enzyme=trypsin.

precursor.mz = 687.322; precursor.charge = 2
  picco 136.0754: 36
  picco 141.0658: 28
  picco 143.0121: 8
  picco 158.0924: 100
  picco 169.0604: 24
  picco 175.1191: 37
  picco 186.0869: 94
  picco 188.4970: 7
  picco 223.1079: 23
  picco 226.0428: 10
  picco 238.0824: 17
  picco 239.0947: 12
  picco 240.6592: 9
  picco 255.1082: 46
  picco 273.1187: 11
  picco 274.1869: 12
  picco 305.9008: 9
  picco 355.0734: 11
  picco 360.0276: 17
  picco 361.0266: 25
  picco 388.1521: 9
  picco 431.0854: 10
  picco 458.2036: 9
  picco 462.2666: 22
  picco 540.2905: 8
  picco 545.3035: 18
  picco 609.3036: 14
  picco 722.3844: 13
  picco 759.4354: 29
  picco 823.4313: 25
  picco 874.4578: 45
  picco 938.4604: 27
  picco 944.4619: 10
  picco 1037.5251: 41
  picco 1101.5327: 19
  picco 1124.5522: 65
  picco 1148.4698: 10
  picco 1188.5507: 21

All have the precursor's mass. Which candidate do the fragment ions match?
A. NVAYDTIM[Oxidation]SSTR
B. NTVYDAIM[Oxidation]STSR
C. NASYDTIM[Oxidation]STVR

Choice C (NASYDTIM[Oxidation]STVR). Matching the b and y ions to the spectrum gives 1 for A, 1 for B and 11 for C.

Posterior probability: 0.99
Fragment ions:
136.0754 imm Y
158.0924 a2+
169.0604 b2-NH3+
175.1191 y1+
186.0869 b2+
255.1082 b3-H2O+
273.1187 b3+
274.1869 y2+
462.2666 y4+
545.3035 y5-CH4SO+
609.3036 y5+
722.3844 y6+
759.4354 y7-CH4SO+
823.4313 y7+
874.4578 y8-CH4SO+
938.4604 y8+
1037.5251 y9-CH4SO+
1101.5327 y9+
1124.5522 y10-CH4SO+
1188.5507 y10+